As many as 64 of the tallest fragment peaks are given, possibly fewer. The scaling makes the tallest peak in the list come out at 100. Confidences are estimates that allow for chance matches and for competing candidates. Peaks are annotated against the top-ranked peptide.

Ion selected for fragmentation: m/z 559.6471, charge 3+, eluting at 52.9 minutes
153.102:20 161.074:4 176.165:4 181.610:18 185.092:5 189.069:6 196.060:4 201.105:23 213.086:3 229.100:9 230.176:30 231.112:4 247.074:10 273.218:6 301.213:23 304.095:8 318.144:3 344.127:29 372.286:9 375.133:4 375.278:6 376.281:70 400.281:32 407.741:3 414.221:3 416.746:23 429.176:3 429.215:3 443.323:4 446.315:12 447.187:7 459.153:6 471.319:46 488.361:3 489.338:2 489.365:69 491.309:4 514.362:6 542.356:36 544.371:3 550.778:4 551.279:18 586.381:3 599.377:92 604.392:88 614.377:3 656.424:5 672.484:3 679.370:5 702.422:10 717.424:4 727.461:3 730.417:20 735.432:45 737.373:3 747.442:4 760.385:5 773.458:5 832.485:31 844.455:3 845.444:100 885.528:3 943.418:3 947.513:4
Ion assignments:
376.281,y1
489.365,y2
604.392,y3
735.432,y4
832.485,y5
416.746,y5^2+
947.513,y6
301.213,b1
400.281,b2
471.319,b3
542.356,b4
599.377,b5
730.417,b6
845.444,b7
586.381,y3-18
717.424,y4-18
407.741,y5-18^2+
273.218,a1
372.286,a2
443.323,a3
514.362,a4
702.422,a6
Candidates:
1) (tmt)-AVAAGMN(deam)PMDLK(tmt), 0.99
Mods: a TMT 6/10/11-plex tag on the N-terminus, deamidation on N7 and a TMT 6/10/11-plex tag on K12; Chemical formula: C67[13C]8H127N15[15N]2O21S2; Monoisotopic mass: 1675.9043 Da; Mass error: +9.0 ppm; Explained intensity: 70%; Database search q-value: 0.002; Source protein: Chaperonin GroEL (groEL, P0A6F7); Precursor neutral mass: 1675.919 Da

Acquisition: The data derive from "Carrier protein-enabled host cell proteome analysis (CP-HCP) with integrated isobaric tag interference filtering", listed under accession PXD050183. Sample from Escherichia coli. Experimental condition: strain: DH5-alpha; material: cell lysate digest; medium: LB broth. Proteolytic enzyme: trypsin. The peptide ions were fragmented by HCD; the mass spectrometer was Orbitrap Fusion.